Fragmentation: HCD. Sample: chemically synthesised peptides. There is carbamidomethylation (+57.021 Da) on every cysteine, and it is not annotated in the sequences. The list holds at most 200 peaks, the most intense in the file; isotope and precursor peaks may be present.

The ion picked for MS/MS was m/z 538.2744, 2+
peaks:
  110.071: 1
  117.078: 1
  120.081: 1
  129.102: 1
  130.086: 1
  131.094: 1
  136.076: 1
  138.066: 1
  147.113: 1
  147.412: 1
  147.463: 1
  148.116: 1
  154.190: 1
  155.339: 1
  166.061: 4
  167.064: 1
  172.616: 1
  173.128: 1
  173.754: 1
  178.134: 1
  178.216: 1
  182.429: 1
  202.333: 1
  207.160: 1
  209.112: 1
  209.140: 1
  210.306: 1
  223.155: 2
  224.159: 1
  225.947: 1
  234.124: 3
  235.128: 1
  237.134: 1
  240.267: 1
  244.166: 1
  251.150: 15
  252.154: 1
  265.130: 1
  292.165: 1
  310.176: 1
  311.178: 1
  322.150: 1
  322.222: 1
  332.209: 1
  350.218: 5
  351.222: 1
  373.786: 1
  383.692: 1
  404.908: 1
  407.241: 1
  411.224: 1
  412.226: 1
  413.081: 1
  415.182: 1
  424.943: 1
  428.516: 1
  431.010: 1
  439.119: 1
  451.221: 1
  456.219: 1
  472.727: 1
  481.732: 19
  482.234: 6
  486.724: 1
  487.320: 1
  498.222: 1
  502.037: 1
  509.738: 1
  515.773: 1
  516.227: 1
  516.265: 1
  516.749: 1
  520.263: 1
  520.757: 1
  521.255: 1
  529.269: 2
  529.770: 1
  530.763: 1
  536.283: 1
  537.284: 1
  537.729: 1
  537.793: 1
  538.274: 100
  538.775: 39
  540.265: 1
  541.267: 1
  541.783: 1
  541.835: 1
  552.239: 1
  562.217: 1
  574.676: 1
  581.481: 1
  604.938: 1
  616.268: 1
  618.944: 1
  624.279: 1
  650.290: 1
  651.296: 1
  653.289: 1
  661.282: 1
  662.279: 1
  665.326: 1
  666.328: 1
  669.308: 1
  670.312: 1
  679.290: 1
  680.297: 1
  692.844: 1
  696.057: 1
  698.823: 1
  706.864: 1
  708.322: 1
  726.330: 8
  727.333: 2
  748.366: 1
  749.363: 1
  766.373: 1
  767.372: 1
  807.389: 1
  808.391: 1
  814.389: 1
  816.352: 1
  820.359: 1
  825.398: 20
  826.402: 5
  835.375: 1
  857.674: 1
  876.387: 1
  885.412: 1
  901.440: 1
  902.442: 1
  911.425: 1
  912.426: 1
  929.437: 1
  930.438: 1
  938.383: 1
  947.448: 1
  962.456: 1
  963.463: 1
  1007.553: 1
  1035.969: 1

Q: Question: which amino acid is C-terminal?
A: That is lysine (K).

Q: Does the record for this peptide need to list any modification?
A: Nope.

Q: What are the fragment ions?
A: y1 147.11; y2 310.18; y3 411.22; y4 540.27; y5 669.31; y6 726.33; y7 825.40; y8 962.46; y8^2 481.73; b2 251.15; b3 350.22; b4 407.24; b5 536.28; b6 665.33; b7 766.37; b7^2 383.69; b8 929.44; y1-H2O 129.10; y1-NH3 130.09; y2-H2O 292.17; y5-H2O 651.30; y6-H2O 708.32; y7-H2O 807.39; y8-H2O^2 472.73; b3-H2O 332.21; b7-H2O 748.37; b8-H2O 911.43; b8-H2O^2 456.22; a2 223.16; a3 322.22; a8 901.44; parent-H2O^2 529.27; parent^2 538.27; internal-HV-CO 209.14; internal-HV 237.13; internal-VGEE 415.18; imm(H) 110.07; imm(Y) 136.08; y1 iso1 148.12; a2 iso1 224.16; b2 iso1 252.15; y2 iso1 311.18; b3 iso1 351.22; y3 iso1 412.23; y8^2 iso1 482.23; parent-H2O^2 iso1 529.77; b5 iso1 537.28; parent^2 iso1 538.78; y4 iso1 541.27; b6 iso1 666.33; y5 iso1 670.31; y6 iso1 727.33; b7-H2O iso1 749.36; b7 iso1 767.37; y7-H2O iso1 808.39; y7 iso1 826.40; a8 iso1 902.44; b8-H2O iso1 912.43; b8 iso1 930.44; y8 iso1 963.46

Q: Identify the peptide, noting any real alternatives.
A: IHVGEETYK
Estimated probability: 0.99

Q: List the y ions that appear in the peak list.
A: y1, y2, y3, y4, y5, y6, y7 and y8.